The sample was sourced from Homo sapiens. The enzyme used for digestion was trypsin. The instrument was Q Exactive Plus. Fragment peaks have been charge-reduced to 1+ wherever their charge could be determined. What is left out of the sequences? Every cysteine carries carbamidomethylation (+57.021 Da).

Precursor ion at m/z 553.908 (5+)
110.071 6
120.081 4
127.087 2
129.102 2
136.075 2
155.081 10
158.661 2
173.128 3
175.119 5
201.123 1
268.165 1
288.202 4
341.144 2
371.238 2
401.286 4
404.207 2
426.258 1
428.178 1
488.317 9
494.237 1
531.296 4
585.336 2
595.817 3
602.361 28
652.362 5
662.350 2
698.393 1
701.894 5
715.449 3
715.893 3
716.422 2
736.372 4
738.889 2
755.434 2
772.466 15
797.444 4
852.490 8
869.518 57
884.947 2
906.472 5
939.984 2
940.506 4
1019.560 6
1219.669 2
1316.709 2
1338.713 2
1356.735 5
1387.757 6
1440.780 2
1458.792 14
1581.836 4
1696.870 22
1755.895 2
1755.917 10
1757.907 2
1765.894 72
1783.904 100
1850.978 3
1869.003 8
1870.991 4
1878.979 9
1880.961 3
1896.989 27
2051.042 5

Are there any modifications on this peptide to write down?
No modification to report.

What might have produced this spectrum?
HLDRVDAVLVTHPGADSLPGLNSLLR
Confidence in the match: high

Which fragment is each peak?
{"y1 +R": 175.119, "y2 +L": 288.202, "y3 +L": 401.286, "y4 +S": 488.317, "y5 +N": 602.361, "y6 +L": 715.449, "y7 +G": 772.466, "y8 +P": 869.518, "b6": 736.372, "b7^2+ +A": 404.207, "b8 +V": 906.472, "b9 +L": 1019.560, "b11 +VT": 1219.669, "b12 +H": 1356.735, "b15 +PGA": 1581.836, "b16 +D": 1696.870, "b17 +S": 1783.904, "b18 +L": 1896.989, "y5-NH3": 585.336, "y7-NH3": 755.434, "y8-NH3": 852.490, "y8-H2O^2+": 426.258, "b12-H2O": 1338.713, "b17-H2O": 1765.894, "b18-H2O": 1878.979, "b18-H2O^2+": 939.984, "a17": 1755.917, "a18": 1869.003, "int(PG-CO)": 127.087, "int(PG)": 155.081, "int(VT-CO)": 173.128, "int(VT)": 201.123, "int(LPG)": 268.165, "int(PGAD)": 341.144, "int(PGADS)": 428.178, "immonium H": 110.071}

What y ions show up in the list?
y1, y2, y3, y4, y5, y6, y7 and y8.